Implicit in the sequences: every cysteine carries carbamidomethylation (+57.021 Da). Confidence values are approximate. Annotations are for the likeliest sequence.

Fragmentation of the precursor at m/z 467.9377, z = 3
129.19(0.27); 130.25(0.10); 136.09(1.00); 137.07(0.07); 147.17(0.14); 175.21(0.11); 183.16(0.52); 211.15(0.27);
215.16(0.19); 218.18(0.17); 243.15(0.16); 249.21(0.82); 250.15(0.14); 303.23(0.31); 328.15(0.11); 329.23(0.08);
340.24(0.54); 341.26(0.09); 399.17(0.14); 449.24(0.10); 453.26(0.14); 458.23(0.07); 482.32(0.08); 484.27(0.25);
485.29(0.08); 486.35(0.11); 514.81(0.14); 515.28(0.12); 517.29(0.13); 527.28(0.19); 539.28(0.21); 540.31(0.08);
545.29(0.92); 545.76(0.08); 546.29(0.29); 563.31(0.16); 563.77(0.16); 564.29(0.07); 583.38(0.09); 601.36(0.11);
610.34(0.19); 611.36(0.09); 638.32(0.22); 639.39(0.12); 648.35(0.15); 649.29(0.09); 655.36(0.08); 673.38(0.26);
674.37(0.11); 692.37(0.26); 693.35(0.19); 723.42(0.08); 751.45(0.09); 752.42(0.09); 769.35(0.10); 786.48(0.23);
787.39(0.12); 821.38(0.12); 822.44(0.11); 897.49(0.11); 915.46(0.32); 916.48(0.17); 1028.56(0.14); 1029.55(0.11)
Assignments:
  147.17 y1 +K
  218.18 y2 +A
  545.29 y5 +PTE
  673.38 y6 +K
  786.48 y7 +I
  915.46 y8 +E
  458.23 y8^2
  1028.56 y9 +L
  514.81 y9^2
  563.31 y10^2 +P
  527.28 y5-H2O
  655.36 y6-H2O
  249.21 a2
  136.09 Imm-Y
  674.37 y6 13C
  787.39 y7 13C
  916.48 y8 13C
  1029.55 y9 13C
Assignment: YIPLEIKPTEAK, probability 0.99
Molecular formula: C66H108N14O19; Calculated monoisotopic mass: 1400.7915 Da; Precursor mass error: -0.2 ppm; Intensity explained: 42%; Bond coverage: 8 of 11; Protein: Peptidyl-prolyl cis-trans isomerase (Tery_0511, Q118V8); Position in protein: 143-154; Residues the ladder does not order: Y1-I2, P8-E10

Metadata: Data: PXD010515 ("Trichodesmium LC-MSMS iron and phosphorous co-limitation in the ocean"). Derived from Trichodesmium erythraeum IMS101. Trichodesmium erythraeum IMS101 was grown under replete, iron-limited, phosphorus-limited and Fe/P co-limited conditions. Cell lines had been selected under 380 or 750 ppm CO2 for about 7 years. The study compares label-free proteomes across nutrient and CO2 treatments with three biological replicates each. Experimental condition: strain: IMS101. The enzyme used for digestion was trypsin. MS instrument: Orbitrap Fusion. Fragment masses are of low resolution, good to about 0.5 m/z.